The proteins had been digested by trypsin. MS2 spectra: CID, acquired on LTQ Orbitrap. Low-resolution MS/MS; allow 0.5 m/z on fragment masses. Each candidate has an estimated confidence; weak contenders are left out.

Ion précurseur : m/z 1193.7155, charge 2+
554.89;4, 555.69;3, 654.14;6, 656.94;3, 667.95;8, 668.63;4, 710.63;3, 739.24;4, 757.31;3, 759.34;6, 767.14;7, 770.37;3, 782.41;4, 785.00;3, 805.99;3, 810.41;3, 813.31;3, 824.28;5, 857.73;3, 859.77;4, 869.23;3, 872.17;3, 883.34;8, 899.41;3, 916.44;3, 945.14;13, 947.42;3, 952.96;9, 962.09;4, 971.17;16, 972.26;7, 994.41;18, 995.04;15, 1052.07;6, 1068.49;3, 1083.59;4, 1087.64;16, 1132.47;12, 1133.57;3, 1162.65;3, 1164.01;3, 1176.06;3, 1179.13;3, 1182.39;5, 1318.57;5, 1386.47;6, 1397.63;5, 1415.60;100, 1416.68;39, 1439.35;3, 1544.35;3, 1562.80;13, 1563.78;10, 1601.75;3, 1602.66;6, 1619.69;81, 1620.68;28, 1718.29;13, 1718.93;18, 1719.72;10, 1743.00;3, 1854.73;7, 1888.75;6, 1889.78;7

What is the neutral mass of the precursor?
M = (m/z − 1.00728) × 2 = 2385.416 Da.

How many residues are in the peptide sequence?
24 residues long.

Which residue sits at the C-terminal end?
That is lysine (K).

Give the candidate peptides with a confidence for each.
* VIADVGLVGFPSVGKSTLLSIVSK (prob. 99%)

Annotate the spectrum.
a8 739.24
y7 759.34
b8 767.14
y16 2+ 810.41
b9 824.28
y17 2+ 859.77
y18 2+ 916.44
y19 2+ 945.14
y9 947.42
b10 971.17
b10 M+1 972.26
y20 2+ 994.41
y21 2+ 1052.07
b11 1068.49
y22 2+ 1087.64
y11 1132.47
y11 M+1 1133.57
y13 1318.57
y14-H2O 1397.63
y14 1415.60
y14 M+1 1416.68
y15 1562.80
y15 M+1 1563.78
y16-H2O 1601.75
y16-NH3 1602.66
y16 1619.69
y16 M+1 1620.68
y17 1718.93
y19 1888.75
y19 M+1 1889.78

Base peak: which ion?
For m/z 1415.60, the assignment is y14: the last 14 residues (PSVGKSTLLSIVSK), charge 1+.

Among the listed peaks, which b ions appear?
b8, b9, b10 and b11.